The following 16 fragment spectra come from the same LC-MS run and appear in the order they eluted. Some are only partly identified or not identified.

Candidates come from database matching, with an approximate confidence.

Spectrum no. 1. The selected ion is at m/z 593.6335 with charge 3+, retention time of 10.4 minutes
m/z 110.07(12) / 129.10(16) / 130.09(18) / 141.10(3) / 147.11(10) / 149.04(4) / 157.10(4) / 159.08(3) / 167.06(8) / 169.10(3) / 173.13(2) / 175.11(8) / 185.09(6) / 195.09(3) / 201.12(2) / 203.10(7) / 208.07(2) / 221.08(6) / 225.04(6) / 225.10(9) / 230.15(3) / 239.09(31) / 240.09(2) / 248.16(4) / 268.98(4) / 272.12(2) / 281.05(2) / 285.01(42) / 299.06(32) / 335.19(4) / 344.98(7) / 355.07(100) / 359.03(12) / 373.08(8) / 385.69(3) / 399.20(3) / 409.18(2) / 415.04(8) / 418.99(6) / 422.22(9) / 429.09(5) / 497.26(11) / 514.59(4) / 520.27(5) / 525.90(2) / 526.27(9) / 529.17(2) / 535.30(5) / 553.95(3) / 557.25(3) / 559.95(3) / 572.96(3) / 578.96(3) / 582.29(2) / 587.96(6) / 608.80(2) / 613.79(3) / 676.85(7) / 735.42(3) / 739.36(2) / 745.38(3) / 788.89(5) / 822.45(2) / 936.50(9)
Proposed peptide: TTSHGSSK(+57.02)GGSSLLSSTK, 0.65
Identified fragments: 110.07 -> imm. H; 129.10 -> y1-H2O; 130.09 -> y1-NH3; 147.11 -> y1; 175.11 -> a2; 185.09 -> b2-H2O; 203.10 -> b2; 230.15 -> y2-H2O; 248.16 -> y2; 272.12 -> b3-H2O; 335.19 -> y3; 409.18 -> b4-H2O; 422.22 -> y4; 497.26 -> y15 3+; 535.30 -> y5; 557.25 -> b12-H2O 2+; 559.95 -> y17 3+; 587.96 -> p-NH3 3+; 613.79 -> b13-H2O 2+; 676.85 -> y14 2+; 735.42 -> y7; 745.38 -> y15 2+; 788.89 -> y16 2+; 822.45 -> y8; 936.50 -> y10

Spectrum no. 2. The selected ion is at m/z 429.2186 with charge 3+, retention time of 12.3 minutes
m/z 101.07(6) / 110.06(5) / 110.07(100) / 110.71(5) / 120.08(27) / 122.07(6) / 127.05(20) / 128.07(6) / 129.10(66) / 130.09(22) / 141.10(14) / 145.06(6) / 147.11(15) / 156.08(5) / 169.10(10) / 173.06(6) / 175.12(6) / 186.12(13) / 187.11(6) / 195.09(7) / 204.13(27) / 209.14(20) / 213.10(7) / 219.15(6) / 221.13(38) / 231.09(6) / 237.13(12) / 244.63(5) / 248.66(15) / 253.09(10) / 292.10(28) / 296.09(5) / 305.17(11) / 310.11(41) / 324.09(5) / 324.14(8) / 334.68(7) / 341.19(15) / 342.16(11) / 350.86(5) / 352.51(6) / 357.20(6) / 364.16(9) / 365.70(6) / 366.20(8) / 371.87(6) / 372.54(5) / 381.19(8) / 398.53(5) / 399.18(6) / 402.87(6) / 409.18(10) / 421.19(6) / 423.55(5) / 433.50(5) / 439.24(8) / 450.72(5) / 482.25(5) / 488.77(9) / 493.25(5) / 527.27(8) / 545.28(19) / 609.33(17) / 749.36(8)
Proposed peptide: GDHVFK(+57.02)GFHGK, 0.90
Mods: carbamidomethylation on K6
Precursor error: -1.9 ppm
Share of listed intensity explained: 63%
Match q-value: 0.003
Taxon: Salmo salar
Identified fragments: 110.07 -> imm. H; 120.08 -> imm. F; 129.10 -> y1-H2O; 130.09 -> y1-NH3; 145.06 -> a2; 147.11 -> y1; 173.06 -> b2; 186.12 -> y2-H2O; 187.11 -> y2-NH3; 195.09 -> int(HG); 204.13 -> y2; 209.14 -> int(HV-CO); 237.13 -> int(HV); 244.63 -> y4 2+; 253.09 -> int(DH); 292.10 -> b3-H2O; 310.11 -> b3; 341.19 -> y3; 342.16 -> int(GFH); 365.70 -> y6 2+; 371.87 -> y9 3+; 381.19 -> a4; 409.18 -> b4; 423.55 -> p-NH3 3+; 439.24 -> y7 2+; 488.77 -> y8 2+; 527.27 -> int(K(+57.02)GFH); 545.28 -> y5

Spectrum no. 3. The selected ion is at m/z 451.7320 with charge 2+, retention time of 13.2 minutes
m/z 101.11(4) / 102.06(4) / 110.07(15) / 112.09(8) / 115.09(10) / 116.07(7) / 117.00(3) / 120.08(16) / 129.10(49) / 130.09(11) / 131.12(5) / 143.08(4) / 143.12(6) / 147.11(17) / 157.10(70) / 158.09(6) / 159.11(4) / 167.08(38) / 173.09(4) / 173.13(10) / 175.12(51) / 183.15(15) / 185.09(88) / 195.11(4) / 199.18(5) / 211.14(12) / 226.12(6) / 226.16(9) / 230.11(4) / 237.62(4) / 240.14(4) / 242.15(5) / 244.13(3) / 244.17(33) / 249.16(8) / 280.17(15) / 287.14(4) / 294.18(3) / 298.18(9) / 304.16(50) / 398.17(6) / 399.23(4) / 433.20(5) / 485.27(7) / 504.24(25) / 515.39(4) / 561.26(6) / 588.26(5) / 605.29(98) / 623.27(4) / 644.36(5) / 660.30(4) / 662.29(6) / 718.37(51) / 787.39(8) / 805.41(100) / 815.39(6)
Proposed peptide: PSITAEER, 0.99
Mods: none
Precursor error: -1.2 ppm
Share of listed intensity explained: 66%
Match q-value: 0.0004
Taxon: Salmo salar
Specificity: one end was not made by the enzyme
Identified fragments: 102.06 -> imm. E; 112.09 -> imm. R-NH3; 157.10 -> a2; 158.09 -> y1-NH3; 167.08 -> b2-H2O; 173.09 -> int(TA); 175.12 -> y1; 185.09 -> b2; 280.17 -> b3-H2O; 287.14 -> y2-NH3; 298.18 -> b3; 304.16 -> y2; 433.20 -> y3; 504.24 -> y4; 588.26 -> y5-NH3; 605.29 -> y5; 718.37 -> y6; 787.39 -> y7-H2O; 805.41 -> y7

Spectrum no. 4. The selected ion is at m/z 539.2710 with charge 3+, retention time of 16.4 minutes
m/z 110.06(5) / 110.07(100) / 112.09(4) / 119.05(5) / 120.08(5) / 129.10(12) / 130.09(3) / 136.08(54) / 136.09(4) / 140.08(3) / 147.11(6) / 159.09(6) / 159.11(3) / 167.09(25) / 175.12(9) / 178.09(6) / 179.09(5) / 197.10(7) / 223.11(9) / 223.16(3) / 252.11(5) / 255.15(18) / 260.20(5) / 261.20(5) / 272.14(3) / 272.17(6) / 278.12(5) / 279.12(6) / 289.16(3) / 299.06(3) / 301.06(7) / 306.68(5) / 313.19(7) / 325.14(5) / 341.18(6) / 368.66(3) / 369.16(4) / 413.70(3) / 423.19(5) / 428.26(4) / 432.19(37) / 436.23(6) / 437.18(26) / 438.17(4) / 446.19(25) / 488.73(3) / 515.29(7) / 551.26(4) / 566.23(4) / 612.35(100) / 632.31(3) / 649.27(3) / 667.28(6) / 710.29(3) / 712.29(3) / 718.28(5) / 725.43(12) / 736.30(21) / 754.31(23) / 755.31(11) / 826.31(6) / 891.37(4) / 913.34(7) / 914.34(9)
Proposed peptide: H(+57.02)GGEQTSHIPSGVPR, 0.50; or (+57.02)-HGGEQTSHIPSGVPR, 0.20
Positional isomers that this scan does not fully resolve.
Identified fragments for the first candidate: 110.07 -> imm. H; 112.09 -> imm. R-NH3; 167.09 -> a1; 175.12 -> y1; 252.11 -> b2; 255.15 -> y2-NH3; 272.17 -> y2; 306.68 -> y6 2+; 325.14 -> b6-H2O 2+; 341.18 -> int(PSGV); 368.66 -> b7-H2O 2+; 428.26 -> y4; 437.18 -> b8-H2O 2+; 438.17 -> b4; 446.19 -> b8 2+; 515.29 -> y5; 551.26 -> b10 2+; 566.23 -> b5; 612.35 -> y6; 649.27 -> b6-H2O; 667.28 -> b6; 725.43 -> y7; 736.30 -> b7-H2O; 754.31 -> b7; 891.37 -> b8

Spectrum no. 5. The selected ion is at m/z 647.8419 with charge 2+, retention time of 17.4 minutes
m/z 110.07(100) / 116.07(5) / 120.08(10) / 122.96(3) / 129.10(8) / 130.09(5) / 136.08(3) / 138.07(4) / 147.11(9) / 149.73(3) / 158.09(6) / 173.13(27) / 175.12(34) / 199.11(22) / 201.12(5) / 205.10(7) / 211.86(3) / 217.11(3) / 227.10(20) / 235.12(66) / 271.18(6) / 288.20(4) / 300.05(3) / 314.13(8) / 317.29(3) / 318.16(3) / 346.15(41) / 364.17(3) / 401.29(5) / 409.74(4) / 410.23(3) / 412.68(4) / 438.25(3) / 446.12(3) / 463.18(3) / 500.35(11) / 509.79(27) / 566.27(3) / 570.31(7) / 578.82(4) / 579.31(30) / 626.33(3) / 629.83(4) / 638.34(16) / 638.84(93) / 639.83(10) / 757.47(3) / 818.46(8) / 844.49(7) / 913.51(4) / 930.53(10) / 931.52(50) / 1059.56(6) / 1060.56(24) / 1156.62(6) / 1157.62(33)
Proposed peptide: HPESSQQ(+0.98)VILR, 0.50; or HPESSQ(+0.98)QVILR, 0.45
Positional isomers that this scan does not fully resolve.
Identified fragments for the first candidate: 110.07 -> imm. H; 158.09 -> y1-NH3; 175.12 -> y1; 199.11 -> int(PE-CO); 217.11 -> b2-H2O; 227.10 -> int(PE); 235.12 -> b2; 271.18 -> y2-NH3; 288.20 -> y2; 314.13 -> int(PES); 346.15 -> b3-H2O; 364.17 -> b3; 401.29 -> y3; 500.35 -> y4; 570.31 -> y10-H2O 2+; 579.31 -> y10 2+; 638.84 -> p-H2O 2+; 844.49 -> y7; 913.51 -> y8-H2O; 931.52 -> y8; 1060.56 -> y9; 1157.62 -> y10

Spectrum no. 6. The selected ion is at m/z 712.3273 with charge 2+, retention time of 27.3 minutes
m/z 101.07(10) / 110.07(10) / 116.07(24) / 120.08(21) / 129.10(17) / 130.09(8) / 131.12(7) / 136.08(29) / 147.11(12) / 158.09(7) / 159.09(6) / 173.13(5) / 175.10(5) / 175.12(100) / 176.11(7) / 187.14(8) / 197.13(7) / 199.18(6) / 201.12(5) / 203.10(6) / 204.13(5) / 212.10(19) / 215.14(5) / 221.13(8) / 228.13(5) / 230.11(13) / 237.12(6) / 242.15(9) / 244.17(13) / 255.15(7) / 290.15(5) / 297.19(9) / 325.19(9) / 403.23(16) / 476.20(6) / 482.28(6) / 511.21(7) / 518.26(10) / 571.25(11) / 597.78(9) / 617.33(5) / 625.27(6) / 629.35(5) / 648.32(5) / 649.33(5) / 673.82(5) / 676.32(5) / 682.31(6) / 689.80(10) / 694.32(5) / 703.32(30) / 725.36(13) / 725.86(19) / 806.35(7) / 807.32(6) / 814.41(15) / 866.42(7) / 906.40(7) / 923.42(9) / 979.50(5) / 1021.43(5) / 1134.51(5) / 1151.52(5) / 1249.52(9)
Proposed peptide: IQVQGQDVDLDR, carrying a calcium ion in place of two protons (+37.947 Da) at an undetermined site, 0.90
Taxon: Salmo salar
Identified fragments: 101.07 -> imm. Q; 158.09 -> y1-NH3; 175.12 -> y1; 242.15 -> b2; 290.15 -> y2; 403.23 -> y3; 518.26 -> y4; 617.33 -> y5; 703.32 -> p-H2O 2+; 807.32 -> b7; 906.40 -> b8; 1021.43 -> b9; 1134.51 -> b10; 1249.52 -> b11

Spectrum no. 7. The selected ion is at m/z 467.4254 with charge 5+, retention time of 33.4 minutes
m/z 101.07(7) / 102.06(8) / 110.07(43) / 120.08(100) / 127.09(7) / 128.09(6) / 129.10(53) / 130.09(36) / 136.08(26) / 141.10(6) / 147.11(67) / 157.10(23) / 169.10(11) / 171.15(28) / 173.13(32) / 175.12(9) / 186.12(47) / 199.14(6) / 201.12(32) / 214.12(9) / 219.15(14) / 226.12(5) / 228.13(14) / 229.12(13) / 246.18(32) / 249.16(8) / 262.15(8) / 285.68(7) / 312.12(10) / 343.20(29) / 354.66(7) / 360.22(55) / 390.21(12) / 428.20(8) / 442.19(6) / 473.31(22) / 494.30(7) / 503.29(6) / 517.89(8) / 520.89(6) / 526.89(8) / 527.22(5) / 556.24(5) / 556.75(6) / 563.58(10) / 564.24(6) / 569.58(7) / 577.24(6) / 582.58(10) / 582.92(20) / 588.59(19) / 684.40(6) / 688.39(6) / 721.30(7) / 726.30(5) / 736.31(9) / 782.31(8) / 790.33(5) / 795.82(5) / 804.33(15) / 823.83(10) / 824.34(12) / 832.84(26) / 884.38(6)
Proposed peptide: VGSNENIFVESQDHAGGPLNVK plus a sodium ion in place of a proton (+21.982 Da), site not determined, 0.40
Identified fragments: 101.07 -> imm. Q; 102.06 -> imm. E; 110.07 -> imm. H; 120.08 -> imm. F; 129.10 -> a2; 130.09 -> y1-NH3; 147.11 -> y1; 157.10 -> b2; 186.12 -> int(NV-CO); 201.12 -> int(VE-CO); 214.12 -> int(NV); 226.12 -> b3-H2O; 228.13 -> int(NI); 229.12 -> int(VE); 246.18 -> y2; 285.68 -> y5 2+; 343.20 -> y3-NH3; 360.22 -> y3; 473.31 -> y4; 684.40 -> y7

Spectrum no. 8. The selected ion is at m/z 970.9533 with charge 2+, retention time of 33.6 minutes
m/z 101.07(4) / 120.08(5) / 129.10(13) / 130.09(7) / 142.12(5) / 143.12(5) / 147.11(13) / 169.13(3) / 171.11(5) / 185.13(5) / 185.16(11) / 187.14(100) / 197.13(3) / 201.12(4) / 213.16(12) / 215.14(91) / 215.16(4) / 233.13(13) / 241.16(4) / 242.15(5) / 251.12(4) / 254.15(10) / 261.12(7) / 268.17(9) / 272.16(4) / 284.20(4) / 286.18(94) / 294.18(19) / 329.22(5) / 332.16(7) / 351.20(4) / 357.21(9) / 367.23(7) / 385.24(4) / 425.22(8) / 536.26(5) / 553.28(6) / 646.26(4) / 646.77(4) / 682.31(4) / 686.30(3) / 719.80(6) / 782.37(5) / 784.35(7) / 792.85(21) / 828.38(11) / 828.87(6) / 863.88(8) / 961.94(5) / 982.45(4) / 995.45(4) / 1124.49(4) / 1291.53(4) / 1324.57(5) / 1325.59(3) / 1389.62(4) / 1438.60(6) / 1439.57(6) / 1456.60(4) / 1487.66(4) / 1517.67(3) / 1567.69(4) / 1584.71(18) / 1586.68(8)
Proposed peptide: TLAAPYAEEYKEQMFK with a sodium ion in place of a proton (+21.982 Da); the site is not settled, 0.90
Identified fragments: 101.07 -> imm. Q; 120.08 -> imm. F; 129.10 -> y1-H2O; 130.09 -> y1-NH3; 147.11 -> y1; 185.13 -> int(LA); 187.14 -> a2; 197.13 -> b2-H2O; 215.14 -> b2; 233.13 -> int(PY-CO); 261.12 -> int(PY); 268.17 -> b3-H2O; 286.18 -> b3; 294.18 -> y2; 329.22 -> a4; 332.16 -> int(APY); 357.21 -> b4; 425.22 -> y3; 536.26 -> y4-NH3; 553.28 -> y4; 686.30 -> y5-H2O; 784.35 -> y12-NH3 2+; 792.85 -> y12 2+; 828.38 -> y13 2+; 863.88 -> y14 2+; 961.94 -> p-H2O 2+; 1487.66 -> y11; 1584.71 -> y12

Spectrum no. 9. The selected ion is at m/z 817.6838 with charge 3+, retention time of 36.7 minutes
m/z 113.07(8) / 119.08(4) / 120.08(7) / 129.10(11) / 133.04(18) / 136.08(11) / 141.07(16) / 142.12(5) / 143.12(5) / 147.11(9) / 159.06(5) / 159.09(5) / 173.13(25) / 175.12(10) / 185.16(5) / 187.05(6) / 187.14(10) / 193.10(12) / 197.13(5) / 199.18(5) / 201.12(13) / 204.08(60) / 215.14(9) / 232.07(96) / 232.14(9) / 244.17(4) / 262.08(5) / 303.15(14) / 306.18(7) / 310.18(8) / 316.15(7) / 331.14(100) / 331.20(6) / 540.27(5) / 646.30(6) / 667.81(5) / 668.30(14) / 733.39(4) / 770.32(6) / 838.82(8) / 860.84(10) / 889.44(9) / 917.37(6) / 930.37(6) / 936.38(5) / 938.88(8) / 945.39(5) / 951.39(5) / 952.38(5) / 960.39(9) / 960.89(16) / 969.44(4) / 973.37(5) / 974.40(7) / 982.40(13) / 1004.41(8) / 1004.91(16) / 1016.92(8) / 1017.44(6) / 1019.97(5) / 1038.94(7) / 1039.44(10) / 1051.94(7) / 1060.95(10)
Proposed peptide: C(+57.02)AVISSIPGGNSSTFQC(+57.02)NGMEGR with a sodium ion in place of a proton (+21.982 Da); the site is not settled, 0.40
Identified fragments: 120.08 -> imm. F; 133.04 -> a1; 173.13 -> int(IS-CO); 175.12 -> y1; 201.12 -> int(IS); 204.08 -> a2; 232.07 -> b2; 232.14 -> y2; 303.15 -> a3; 331.14 -> b3; 860.84 -> y16 2+; 917.37 -> y17 2+; 952.38 -> y18-NH3 2+; 960.89 -> y18 2+; 973.37 -> y8; 1004.41 -> y19 2+; 1004.91 -> y19 2+ isotope; 1051.94 -> y20-H2O 2+; 1060.95 -> y20 2+

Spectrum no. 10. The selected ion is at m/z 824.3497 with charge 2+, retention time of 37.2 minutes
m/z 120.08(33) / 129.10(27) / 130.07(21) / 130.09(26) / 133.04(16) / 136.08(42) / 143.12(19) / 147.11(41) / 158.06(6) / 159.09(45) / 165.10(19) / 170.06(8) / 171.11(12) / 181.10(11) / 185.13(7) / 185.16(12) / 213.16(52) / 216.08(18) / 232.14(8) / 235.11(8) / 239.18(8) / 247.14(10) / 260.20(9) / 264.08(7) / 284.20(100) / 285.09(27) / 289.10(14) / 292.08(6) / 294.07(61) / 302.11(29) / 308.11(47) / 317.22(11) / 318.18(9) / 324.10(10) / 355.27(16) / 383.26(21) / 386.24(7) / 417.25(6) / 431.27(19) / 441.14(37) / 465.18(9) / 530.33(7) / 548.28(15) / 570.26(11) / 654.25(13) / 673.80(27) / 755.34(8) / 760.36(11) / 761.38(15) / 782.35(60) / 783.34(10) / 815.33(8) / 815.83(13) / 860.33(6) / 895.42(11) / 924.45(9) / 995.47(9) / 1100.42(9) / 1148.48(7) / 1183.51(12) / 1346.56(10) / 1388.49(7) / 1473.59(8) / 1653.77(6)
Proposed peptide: WDYC(+57.02)QIPDC(+57.02)AGLK with a sodium ion in place of a proton (+21.982 Da); the site is not settled, 0.90
Identified fragments: 129.10 -> y1-H2O; 130.09 -> y1-NH3; 133.04 -> imm. C(cam); 136.08 -> imm. Y; 147.11 -> y1; 159.09 -> imm. W; 260.20 -> y2; 289.10 -> int(C(+57.02)AG); 302.11 -> b2; 317.22 -> y3; 465.18 -> b3; 548.28 -> y5; 673.80 -> y11 2+; 782.35 -> y7; 815.33 -> p-H2O 2+; 815.83 -> p-NH3 2+; 895.42 -> y8; 1100.42 -> b8; 1183.51 -> y10; 1346.56 -> y11; 1388.49 -> b11

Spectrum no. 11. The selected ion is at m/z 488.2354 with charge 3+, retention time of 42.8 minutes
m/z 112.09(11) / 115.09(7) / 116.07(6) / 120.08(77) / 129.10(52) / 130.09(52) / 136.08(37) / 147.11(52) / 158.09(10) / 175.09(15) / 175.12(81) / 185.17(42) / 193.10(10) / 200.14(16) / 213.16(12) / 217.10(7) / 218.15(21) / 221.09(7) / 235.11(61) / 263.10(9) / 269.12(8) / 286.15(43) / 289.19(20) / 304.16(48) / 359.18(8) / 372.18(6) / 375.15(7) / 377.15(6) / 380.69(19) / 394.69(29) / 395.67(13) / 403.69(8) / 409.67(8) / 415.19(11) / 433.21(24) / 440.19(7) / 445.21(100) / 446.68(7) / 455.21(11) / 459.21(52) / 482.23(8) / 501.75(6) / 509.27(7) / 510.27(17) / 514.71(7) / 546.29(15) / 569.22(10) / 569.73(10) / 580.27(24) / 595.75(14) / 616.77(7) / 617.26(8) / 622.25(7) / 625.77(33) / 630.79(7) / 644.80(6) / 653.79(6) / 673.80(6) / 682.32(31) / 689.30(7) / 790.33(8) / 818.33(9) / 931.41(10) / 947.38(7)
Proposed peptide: VLLYFNEIEER plus a calcium ion in place of two protons (+37.947 Da), site not determined, 0.90
Taxon: Salmo salar
Identified fragments: 112.09 -> imm. R-NH3; 120.08 -> imm. F; 136.08 -> imm. Y; 158.09 -> y1-NH3; 175.12 -> y1; 185.17 -> a2; 213.16 -> b2; 286.15 -> y2-H2O; 304.16 -> y2; 372.18 -> int(IEE); 415.19 -> y3-H2O; 433.21 -> y3; 455.21 -> y10 3+; 482.23 -> p-H2O 3+; 546.29 -> y4; 569.22 -> y8 2+; 569.73 -> y8 2+ isotope; 616.77 -> y9-H2O 2+; 617.26 -> y9-NH3 2+; 625.77 -> y9 2+; 673.80 -> y10-NH3 2+; 682.32 -> y10 2+

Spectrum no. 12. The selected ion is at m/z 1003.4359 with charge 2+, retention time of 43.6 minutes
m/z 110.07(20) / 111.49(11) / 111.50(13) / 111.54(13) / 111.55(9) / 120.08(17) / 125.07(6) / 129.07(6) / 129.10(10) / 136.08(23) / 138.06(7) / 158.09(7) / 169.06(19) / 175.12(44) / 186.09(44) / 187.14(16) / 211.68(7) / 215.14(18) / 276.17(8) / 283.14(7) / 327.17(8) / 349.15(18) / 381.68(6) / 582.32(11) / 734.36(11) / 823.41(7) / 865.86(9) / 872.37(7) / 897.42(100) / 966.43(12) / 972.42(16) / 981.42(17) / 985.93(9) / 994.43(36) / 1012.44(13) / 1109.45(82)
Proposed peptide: GQYFSFLEDYGTHYTR with a sodium ion in place of a proton (+21.982 Da) (unlocalised), 0.40
Identified fragments: 110.07 -> imm. H; 120.08 -> imm. F; 136.08 -> imm. Y; 158.09 -> a2; 169.06 -> b2-NH3; 175.12 -> y1; 186.09 -> b2; 276.17 -> y2; 349.15 -> b3; 734.36 -> y6; 865.86 -> b14 2+; 897.42 -> y7; 966.43 -> a8; 994.43 -> b8; 1109.45 -> b9

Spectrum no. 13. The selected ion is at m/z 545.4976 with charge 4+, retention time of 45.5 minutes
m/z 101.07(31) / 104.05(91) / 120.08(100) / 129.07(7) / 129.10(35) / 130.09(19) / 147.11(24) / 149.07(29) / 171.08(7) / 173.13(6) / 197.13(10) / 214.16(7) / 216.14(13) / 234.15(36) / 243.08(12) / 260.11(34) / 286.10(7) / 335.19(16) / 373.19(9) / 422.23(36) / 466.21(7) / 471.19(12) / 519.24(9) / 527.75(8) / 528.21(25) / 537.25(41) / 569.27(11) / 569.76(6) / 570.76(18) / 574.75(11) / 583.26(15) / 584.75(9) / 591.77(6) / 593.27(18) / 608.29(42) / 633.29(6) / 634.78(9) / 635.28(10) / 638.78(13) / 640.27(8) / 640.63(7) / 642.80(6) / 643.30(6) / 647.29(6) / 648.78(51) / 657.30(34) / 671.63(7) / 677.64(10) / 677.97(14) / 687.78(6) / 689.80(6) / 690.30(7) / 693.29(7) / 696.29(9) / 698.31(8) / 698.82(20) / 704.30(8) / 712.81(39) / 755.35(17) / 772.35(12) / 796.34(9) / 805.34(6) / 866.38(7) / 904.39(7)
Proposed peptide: MQLSQSLDNLQQFADSTSK with a potassium ion in place of a proton (+37.956 Da) (unlocalised), 0.90
Identified fragments: 101.07 -> imm. Q; 104.05 -> imm. M; 120.08 -> imm. F; 129.10 -> y1-H2O; 130.09 -> y1-NH3; 147.11 -> y1; 216.14 -> y2-H2O; 234.15 -> y2; 243.08 -> b2-NH3; 260.11 -> b2; 335.19 -> y3; 373.19 -> b3; 422.23 -> y4; 519.24 -> y5-H2O; 537.25 -> y5; 608.29 -> y6; 687.78 -> y12-NH3 2+; 696.29 -> y12 2+; 755.35 -> y7; 866.38 -> y8-NH3

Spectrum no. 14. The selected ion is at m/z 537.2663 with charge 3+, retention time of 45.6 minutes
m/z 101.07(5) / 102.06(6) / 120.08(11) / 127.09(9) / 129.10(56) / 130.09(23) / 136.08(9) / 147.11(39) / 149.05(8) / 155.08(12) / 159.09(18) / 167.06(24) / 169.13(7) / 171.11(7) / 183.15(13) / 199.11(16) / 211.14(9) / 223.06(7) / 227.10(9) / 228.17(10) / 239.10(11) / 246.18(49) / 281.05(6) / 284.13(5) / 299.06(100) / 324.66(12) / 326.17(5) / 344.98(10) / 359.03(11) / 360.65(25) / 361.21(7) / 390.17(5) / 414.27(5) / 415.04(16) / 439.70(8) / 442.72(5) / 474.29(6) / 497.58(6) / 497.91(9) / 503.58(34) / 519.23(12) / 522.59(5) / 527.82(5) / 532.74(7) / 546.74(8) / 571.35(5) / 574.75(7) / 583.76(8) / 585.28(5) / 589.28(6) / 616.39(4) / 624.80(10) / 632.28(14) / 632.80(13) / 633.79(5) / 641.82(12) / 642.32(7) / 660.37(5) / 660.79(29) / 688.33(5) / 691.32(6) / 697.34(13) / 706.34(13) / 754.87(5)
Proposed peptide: TPELVADSVWIDVK plus a potassium ion in place of a proton (+37.956 Da), site not determined, 0.90
Taxon: Salmo salar
Identified fragments: 102.06 -> imm. E; 129.10 -> y1-H2O; 130.09 -> y1-NH3; 147.11 -> y1; 159.09 -> imm. W; 171.11 -> a2; 199.11 -> b2; 228.17 -> y2-H2O; 246.18 -> y2; 361.21 -> y3; 474.29 -> y4; 503.58 -> y13 3+; 585.28 -> y10 2+; 641.82 -> y11 2+; 660.37 -> y5; 697.34 -> y12-H2O 2+; 706.34 -> y12 2+; 754.87 -> y13 2+

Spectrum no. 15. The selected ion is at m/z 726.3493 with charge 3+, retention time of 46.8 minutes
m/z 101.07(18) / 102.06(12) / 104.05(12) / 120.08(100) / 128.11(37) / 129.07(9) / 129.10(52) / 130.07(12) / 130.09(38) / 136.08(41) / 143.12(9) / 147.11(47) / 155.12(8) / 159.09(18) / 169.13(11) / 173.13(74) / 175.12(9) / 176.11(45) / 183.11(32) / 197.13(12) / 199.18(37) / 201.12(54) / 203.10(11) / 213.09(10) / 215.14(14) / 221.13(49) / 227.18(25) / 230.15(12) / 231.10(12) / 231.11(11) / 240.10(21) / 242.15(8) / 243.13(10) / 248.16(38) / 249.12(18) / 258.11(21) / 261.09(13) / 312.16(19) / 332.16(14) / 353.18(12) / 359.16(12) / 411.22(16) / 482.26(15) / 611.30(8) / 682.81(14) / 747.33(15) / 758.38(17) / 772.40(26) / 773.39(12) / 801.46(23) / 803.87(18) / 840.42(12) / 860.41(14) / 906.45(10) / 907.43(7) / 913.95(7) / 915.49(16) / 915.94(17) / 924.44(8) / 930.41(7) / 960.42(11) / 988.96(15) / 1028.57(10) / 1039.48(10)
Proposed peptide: no confident match

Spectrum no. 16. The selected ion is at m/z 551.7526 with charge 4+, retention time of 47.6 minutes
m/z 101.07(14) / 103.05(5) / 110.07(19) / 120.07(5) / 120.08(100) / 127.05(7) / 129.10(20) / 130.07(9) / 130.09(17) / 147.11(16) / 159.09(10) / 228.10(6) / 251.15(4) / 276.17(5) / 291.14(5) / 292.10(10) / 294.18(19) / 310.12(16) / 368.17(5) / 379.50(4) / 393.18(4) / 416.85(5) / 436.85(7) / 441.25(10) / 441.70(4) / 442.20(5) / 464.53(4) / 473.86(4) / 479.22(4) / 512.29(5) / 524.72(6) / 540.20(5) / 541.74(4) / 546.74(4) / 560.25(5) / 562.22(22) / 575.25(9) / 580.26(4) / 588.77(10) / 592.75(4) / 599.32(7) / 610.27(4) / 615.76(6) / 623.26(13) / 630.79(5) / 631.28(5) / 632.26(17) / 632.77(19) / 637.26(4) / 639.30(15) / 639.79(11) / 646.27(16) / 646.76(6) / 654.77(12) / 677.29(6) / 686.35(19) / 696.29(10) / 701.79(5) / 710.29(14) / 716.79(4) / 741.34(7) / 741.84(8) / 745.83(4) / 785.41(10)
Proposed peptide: unassigned

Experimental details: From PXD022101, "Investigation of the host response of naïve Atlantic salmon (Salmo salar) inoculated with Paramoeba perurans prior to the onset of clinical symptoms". Taxonomy: Salmo salar. Experimental condition: material: blood serum. Proteins were cut into peptides with trypsin. Acquired on Q Exactive with HCD.